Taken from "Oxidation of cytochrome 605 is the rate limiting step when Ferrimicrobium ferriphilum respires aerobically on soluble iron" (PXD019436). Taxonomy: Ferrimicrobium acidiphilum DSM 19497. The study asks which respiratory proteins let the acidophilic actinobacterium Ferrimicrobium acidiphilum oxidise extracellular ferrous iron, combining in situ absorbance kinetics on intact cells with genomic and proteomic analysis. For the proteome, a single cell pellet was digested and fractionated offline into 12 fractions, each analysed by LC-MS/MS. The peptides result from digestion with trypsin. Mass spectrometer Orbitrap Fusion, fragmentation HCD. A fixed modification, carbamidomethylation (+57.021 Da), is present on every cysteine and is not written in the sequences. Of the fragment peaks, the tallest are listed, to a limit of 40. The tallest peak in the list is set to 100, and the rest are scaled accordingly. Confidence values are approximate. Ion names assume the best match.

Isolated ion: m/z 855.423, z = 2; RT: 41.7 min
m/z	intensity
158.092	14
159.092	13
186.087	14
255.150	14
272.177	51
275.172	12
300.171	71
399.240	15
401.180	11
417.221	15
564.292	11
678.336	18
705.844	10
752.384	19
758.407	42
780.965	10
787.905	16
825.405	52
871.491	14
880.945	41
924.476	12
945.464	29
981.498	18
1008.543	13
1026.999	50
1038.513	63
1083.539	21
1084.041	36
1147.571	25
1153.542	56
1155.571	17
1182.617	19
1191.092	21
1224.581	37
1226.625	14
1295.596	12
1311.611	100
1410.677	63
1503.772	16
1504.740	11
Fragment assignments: {"y13": 1311.611, "b2": 300.171, "y14": 1410.677, "y10": 1038.513, "y11": 1153.542, "y7": 825.405, "a2": 272.177, "y12": 1224.581, "y6": 678.336, "y9": 981.498, "b3": 399.240, "y4": 417.221, "y1-NH3": 158.092, "int NA": 186.087, "imm. W": 159.092, "y8": 924.476, "y5": 564.292, "y14²⁺": 705.844}
Hits: {"WLVSADGGVFNFGNAR": "99%"}
Modified residues: none; Elemental formula: C78H112N22O22; Calculated mass: 1708.8322 Da; Bond coverage: 11 of 15; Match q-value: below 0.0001; Species: Ferrimicrobium acidiphilum; Observed mass: 1708.831 Da; Order taken from the database: W1-L2, G13-R16